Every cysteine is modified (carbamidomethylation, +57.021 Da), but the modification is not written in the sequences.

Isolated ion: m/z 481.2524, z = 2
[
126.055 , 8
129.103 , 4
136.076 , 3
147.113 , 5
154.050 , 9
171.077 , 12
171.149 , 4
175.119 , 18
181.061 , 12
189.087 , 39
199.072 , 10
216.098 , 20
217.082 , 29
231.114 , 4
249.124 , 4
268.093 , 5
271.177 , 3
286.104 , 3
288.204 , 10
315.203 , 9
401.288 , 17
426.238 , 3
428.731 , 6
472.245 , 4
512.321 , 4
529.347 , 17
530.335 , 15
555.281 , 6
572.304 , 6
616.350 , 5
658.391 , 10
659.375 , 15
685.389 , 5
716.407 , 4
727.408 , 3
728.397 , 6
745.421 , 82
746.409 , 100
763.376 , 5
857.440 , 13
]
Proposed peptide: SQ(deam)SEQLLR, probability 80%; alternatively SQSEQ(deam)LLR, probability 20%
Organism: Homo sapiens
Observed mass: 960.490 Da
Assigned peaks under the best match:
- y6+, 745.421
- a2+, 189.087
- b2+, 217.082
- y1+, 175.119
- y4+, 529.347
- y3+, 401.288
- y7-NH3+, 857.440
- y5+, 658.391
- y2+, 288.204
- b2-H2O+, 199.072
- y6-NH3+, 728.397
- y7-H2O++, 428.731
- prec-H2O++, 472.245
- y4-NH3+, 512.321
- y6-H2O+, 727.408
- y2-NH3+, 271.177
- b3-H2O+, 286.104

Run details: In terms of species, the sample is from Homo sapiens. Peptides were produced with trypsin as the protease. Fragmentation used: HCD.